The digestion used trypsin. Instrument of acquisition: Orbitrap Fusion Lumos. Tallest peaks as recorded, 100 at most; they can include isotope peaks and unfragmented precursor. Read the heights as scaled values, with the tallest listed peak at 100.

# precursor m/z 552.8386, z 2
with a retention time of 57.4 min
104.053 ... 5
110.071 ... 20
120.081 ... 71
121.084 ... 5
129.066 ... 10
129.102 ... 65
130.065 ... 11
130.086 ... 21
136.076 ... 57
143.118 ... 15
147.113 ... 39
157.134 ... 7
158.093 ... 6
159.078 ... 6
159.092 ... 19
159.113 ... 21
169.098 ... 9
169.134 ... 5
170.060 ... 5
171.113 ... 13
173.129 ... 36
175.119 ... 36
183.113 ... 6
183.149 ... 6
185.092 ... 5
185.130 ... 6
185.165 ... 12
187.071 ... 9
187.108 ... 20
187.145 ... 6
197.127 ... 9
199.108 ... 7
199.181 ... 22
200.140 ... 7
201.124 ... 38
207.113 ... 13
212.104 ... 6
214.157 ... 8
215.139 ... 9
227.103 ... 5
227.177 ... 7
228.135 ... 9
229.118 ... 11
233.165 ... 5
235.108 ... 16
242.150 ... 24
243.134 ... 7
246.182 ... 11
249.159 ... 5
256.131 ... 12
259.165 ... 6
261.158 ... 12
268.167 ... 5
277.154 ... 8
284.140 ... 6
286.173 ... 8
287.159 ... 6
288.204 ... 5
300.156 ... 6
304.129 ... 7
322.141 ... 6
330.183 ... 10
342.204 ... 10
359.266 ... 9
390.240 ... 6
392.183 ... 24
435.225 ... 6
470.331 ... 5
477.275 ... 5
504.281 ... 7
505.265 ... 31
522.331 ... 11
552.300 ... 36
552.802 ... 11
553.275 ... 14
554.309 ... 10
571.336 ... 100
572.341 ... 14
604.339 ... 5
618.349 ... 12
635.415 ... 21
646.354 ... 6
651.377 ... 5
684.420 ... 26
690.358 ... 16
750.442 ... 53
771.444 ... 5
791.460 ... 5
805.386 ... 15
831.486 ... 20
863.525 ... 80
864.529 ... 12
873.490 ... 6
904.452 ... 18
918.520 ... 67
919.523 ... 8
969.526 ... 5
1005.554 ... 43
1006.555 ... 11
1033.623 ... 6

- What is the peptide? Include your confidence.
  AGILDLYLVK
Conf.: 0.99

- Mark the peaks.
  147.113: y1+, 246.182: y2+, 359.266: y3+, 522.331: y4+, 635.415: y5+, 750.442: y6+, 863.525: y7+, 1033.623: y9+, 129.066: b2+, 242.150: b3+, 129.102: y1-H2O+, 130.086: y1-NH3+, 214.157: a3+, 342.204: int(ILD), 390.240: int(LYL), 392.183: int(DLY), 505.265: int(LDLY), 136.076: Imm-Y, 864.529: y7+ M+1
Probably co-isolated: VSSFLPWIR/2 at m/z 552.81, with 175.119: y1+, 187.108: b2+, 288.204: y2+, 571.336: y4+, 684.420: y5+, 831.486: y6+, 918.520: y7+, 1005.554: y8+